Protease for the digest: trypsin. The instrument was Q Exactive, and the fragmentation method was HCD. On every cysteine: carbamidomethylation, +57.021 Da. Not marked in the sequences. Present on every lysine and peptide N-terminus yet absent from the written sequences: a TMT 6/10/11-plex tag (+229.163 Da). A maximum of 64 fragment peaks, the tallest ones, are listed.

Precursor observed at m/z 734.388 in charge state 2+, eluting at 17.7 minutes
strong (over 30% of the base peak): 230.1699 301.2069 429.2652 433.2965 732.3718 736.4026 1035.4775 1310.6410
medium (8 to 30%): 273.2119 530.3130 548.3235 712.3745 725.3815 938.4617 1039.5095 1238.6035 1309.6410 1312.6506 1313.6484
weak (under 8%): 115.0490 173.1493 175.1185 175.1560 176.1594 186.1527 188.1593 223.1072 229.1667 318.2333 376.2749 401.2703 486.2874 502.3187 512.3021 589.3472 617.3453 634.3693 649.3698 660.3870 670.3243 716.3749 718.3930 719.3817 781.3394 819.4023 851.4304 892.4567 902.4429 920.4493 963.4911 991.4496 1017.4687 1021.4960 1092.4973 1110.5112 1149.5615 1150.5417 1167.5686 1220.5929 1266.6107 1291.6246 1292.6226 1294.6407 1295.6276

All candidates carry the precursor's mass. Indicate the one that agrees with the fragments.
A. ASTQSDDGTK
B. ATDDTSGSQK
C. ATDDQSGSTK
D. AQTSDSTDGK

Select D (AQTSDSTDGK).

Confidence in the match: firm, 99%
Fragment annotation: 230.1699 tag ion, 273.2119 a1, 301.2069 b1, 376.2749 y1, 401.2703 a2, 429.2652 b2, 433.2965 y2, 502.3187 a3, 512.3021 b3-H2O, 530.3130 b3, 548.3235 y3, 589.3472 a4, 617.3453 b4, 649.3698 y4, 718.3930 y5-H2O, 719.3817 y5-NH3, 725.3815 parent-H2O++, 732.3718 b5, 736.4026 y5, 819.4023 b6, 851.4304 y6, 892.4567 a7, 902.4429 b7-H2O, 920.4493 b7, 938.4617 y7, 1017.4687 b8-H2O, 1021.4960 y8-H2O, 1035.4775 b8, 1039.5095 y8, 1092.4973 b9, 1149.5615 y9-H2O, 1150.5417 y9-NH3, 1167.5686 y9